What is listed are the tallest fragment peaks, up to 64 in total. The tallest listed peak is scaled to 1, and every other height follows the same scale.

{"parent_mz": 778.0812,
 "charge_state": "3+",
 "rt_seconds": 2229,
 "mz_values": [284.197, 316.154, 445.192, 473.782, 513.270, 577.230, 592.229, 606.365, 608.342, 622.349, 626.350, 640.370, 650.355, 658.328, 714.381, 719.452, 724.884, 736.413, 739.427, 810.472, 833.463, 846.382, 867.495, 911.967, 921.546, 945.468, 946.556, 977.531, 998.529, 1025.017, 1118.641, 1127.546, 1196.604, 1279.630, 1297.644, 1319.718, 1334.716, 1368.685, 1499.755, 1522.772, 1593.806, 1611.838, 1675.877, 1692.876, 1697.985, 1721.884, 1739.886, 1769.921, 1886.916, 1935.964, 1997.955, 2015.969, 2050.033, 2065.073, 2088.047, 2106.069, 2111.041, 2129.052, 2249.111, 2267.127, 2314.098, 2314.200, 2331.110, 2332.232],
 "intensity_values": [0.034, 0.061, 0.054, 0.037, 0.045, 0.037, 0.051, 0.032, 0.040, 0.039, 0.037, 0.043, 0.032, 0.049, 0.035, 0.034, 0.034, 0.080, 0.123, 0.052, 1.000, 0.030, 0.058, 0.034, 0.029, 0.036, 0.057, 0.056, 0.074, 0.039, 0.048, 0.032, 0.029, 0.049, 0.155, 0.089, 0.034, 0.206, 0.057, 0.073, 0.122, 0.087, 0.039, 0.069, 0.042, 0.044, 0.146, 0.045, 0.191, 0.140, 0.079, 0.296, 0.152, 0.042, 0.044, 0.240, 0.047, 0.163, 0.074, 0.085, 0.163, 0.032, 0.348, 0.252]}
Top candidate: IIGLDQVAGMSETALPGAFK(+57.02)TR
Match confidence: 70%
Peak assignments: 608.342 y4, 736.413 y6, 833.463 y7, 946.556 y8, 473.782 y8^2, 1118.641 y10, 1334.716 y12, 1522.772 y14, 1593.806 y15, 1692.876 y16, 1935.964 y18, 1025.017 y19^2, 2106.069 y20, 284.197 b3, 640.370 b6, 739.427 b7, 810.472 b8, 867.495 b9, 998.529 b10, 1499.755 b15, 1675.877 y16-NH3, 2088.047 y20-H2O, 622.349 b6-H2O, 1196.604 b12-H2O, 1297.644 b13-H2O, 1368.685 b14-H2O, 2332.232 p

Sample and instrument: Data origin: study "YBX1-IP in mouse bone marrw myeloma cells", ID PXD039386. Sample origin: Mus musculus. Cell lysis, YBX1 immunoprecipitation, SDS-PAGE, in-gel reduction (DTT), alkylation (iodoacetamide) and trypsin digestion, peptide extraction with acetonitrile/formic acid; LC-MS/MS on Q Exactive HF. The digesting enzyme was trypsin. Tandem mass spectra were obtained on Q Exactive HF by means of CID fragmentation.